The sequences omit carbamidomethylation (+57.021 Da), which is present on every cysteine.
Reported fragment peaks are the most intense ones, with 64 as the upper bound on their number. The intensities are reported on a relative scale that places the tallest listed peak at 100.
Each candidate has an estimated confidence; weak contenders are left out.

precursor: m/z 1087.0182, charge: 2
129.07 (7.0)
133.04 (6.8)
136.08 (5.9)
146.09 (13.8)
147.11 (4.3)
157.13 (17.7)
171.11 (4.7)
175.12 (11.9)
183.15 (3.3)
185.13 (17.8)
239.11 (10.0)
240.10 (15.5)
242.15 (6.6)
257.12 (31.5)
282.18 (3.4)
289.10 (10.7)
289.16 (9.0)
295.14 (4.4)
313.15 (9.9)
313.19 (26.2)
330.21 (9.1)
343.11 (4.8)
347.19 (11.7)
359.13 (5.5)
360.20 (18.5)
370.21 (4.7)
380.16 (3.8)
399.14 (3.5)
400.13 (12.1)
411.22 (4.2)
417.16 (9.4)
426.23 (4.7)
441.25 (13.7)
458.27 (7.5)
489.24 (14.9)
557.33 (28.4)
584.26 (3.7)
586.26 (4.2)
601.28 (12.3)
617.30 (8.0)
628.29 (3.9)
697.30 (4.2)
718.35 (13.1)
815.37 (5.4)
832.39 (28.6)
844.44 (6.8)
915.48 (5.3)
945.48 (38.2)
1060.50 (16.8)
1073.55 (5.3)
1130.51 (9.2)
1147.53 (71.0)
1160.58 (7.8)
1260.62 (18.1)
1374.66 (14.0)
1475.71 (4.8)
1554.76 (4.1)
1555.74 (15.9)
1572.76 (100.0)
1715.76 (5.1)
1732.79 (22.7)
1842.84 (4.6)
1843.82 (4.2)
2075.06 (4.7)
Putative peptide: ALQQCPTNISDINTQEANR
P(correct): 99%
Close rivals: none
Mods: only the fixed ones; Chemical formula: C87H145N29O34S; Monoisotopic mass: 2172.0229 Da; Precursor mass error: -0.5 ppm; Bond coverage: 17 of 18; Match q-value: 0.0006; Order taken from the database: A1-L2
Ion assignments:
1572.76,y14
1147.53,y10
945.48,y8
257.12,internal-QQ
832.39,y7
313.19,b3
1732.79,y15
360.20,y3
1260.62,y11
185.13,b2
157.13,a2
1060.50,y9
1555.74,y14-NH3
489.24,y4
1374.66,y12
441.25,b4
718.35,y6
601.28,b5
175.12,y1
289.10,internal-QC
313.15,internal-PTN
417.16,internal-QQC
1130.51,y10-NH3
289.16,y2
617.30,y5
133.04,immonium C(cam)
242.15,internal-LQ
815.37,y7-NH3
1715.76,y15-NH3
1475.71,y13
426.23,internal-PTNI
370.21,internal-LQQ
1842.84,y16-H2O
295.14,internal-PTN-H2O
1843.82,y16-NH3
1554.76,y14-H2O
628.29,internal-PTNISD

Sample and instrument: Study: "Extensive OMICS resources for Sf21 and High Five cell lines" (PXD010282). The study covers Spodoptera frugiperda and Trichoplusia ni. The sample: strain: Sf21; material: cells; extract: tryptic peptides, high pH reversed-phase prefractionated; method: MaxQuant Andromeda peak list, HCD FTMS. Enzymatic digestion was performed using trypsin. Charge deconvolution was applied to those fragments whose charge was readable.